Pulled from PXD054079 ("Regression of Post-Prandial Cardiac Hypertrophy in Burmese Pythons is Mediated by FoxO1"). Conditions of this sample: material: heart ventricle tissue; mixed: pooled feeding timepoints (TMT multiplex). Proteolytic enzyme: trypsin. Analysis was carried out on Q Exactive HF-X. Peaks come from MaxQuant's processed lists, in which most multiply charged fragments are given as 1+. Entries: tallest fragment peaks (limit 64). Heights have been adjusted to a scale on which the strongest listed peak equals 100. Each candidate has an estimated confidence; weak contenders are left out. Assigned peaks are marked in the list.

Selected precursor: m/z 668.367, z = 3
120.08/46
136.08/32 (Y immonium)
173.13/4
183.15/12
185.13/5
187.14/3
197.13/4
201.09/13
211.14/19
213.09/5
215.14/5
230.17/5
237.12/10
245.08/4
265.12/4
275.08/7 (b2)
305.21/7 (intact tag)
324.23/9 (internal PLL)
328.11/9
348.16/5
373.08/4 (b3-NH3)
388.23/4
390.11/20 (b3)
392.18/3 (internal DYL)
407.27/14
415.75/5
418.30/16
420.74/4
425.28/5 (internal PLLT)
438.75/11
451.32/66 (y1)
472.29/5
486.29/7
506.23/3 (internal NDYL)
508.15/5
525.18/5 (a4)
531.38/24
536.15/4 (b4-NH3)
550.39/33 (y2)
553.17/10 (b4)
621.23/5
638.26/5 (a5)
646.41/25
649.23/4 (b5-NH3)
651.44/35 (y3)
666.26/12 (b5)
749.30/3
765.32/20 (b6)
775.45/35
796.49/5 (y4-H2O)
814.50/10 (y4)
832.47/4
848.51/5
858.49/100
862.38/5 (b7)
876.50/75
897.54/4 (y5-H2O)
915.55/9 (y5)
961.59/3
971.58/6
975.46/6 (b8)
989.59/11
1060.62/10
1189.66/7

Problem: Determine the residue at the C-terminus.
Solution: Lysine, K.

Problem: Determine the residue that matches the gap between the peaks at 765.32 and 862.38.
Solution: Subtraction gives 97.06, which matches the residue mass of proline (P) (97.05).

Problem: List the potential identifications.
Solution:
1. C(cam)NDYLVPLLTYTVK(tmtpro)	99%

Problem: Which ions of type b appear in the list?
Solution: b2, b3, b4, b5, b6, b7 and b8.

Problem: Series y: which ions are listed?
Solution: y1, y2, y3, y4 and y5.